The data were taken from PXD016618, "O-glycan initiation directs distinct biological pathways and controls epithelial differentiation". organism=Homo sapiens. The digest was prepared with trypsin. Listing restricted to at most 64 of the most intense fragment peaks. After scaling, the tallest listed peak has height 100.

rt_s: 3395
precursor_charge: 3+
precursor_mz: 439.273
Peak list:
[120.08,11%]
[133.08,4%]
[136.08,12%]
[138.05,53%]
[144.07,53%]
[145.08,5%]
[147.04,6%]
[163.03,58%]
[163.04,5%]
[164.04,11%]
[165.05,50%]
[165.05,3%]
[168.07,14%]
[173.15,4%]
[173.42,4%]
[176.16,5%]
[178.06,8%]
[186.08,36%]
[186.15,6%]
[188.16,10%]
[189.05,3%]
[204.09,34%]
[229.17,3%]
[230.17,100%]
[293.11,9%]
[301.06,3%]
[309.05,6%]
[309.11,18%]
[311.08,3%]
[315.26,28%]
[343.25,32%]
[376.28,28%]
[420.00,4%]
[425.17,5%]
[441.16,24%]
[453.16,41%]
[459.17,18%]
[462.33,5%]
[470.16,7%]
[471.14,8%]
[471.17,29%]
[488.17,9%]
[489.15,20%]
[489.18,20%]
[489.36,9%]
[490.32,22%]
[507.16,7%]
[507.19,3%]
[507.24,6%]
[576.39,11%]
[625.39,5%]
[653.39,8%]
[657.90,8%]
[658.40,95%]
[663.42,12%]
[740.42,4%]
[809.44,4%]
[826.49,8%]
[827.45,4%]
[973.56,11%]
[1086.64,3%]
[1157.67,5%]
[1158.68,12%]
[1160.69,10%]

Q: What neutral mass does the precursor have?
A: 1314.797 Da [(m/z − 1.00728) × 3].

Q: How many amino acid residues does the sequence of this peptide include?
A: Residues: 7.

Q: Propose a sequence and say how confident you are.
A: {"[+229.1629]-IFYSSIK[+229.1629]": "98%"}

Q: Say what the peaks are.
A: 376.28 y1 | 489.36 y2 | 576.39 y3 | 663.42 y4 | 826.49 y5 | 973.56 y6 | 343.25 b1 | 490.32 b2 | 653.39 b3 | 740.42 b4 | 827.45 b5 | 809.44 b5-H2O | 315.26 a1 | 462.33 a2 | 625.39 a3 | 658.40 p 2+ | 120.08 imm F | 136.08 imm Y | 230.17 intact tag

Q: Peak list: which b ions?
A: b1, b2, b3, b4 and b5.

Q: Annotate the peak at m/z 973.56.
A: m/z 973.56 is labelled y6, which refers to the last 6 residues (FYSSIK), charge 1+.